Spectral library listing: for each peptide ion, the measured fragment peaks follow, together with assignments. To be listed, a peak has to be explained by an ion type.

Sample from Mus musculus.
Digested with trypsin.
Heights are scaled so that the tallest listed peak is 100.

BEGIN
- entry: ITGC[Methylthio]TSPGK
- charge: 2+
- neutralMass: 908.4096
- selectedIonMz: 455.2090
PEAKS
129.101 : 12 (y1-H2O)
147.111 : 8 (y1)
159.075 : 4 (internal-TG)
186.123 : 3 (y2-H2O)
187.142 : 29 (a2)
197.126 : 2 (b2-H2O)
204.133 : 12 (y2)
207.023 : 2 (internal-GC[Methylthio])
215.138 : 14 (b2)
254.148 : 3 (b3-H2O)
283.173 : 8 (y3-H2O)
290.062 : 3 (internal-TGC[Methylthio]-H2O)
301.184 : 100 (y3)
308.070 : 6 (internal-TGC[Methylthio])
370.205 : 3 (y4-H2O)
388.215 : 21 (y4)
489.259 : 8 (y5)
638.258 : 7 (y6)
695.279 : 38 (y7)
796.326 : 47 (y8)
END
Match confidence: 99%

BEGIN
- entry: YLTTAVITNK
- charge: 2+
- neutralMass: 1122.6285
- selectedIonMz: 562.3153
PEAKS
129.100 : 11 (y1-H2O)
130.083 : 3 (y1-NH3)
136.074 : 100 (immonium Y)
143.116 : 1 (internal-AV-CO)
147.111 : 5 (y1)
171.110 : 2 (internal-AV)
173.090 : 3 (internal-TA)
175.106 : 3 (internal-TT-CO)
185.090 : 6 (internal-TT-H2O)
185.163 : 1 (internal-VI-CO)
187.141 : 2 (internal-LT-CO)
197.126 : 1 (internal-LT-H2O)
203.100 : 3 (internal-TT)
213.158 : 2 (internal-VI)
215.137 : 5 (internal-LT)
216.096 : 2 (internal-TN)
244.127 : 4 (y2-NH3)
249.157 : 68 (a2)
256.127 : 12 (internal-TTA-H2O)
261.153 : 14 (y2)
272.158 : 8 (internal-TAV)
274.137 : 13 (internal-TTA)
277.152 : 17 (b2)
284.194 : 2 (internal-AVI)
311.167 : 1 (internal-ITN-H2O)
314.204 : 2 (internal-VIT)
329.177 : 1 (internal-ITN)
344.189 : 2 (y3-H2O)
360.186 : 2 (b3-H2O)
362.199 : 33 (y3)
373.203 : 19 (internal-TTAV)
378.198 : 2 (b3)
385.239 : 3 (internal-TAVI)
387.219 : 3 (internal-LTTA)
457.276 : 2 (y4-H2O)
475.282 : 21 (y4)
574.350 : 12 (y5)
631.339 : 2 (b6-H2O)
645.388 : 14 (y6)
746.435 : 13 (y7)
829.466 : 3 (y8-H2O)
847.480 : 30 (y8)
960.561 : 4 (y9)
END
Match confidence: 99%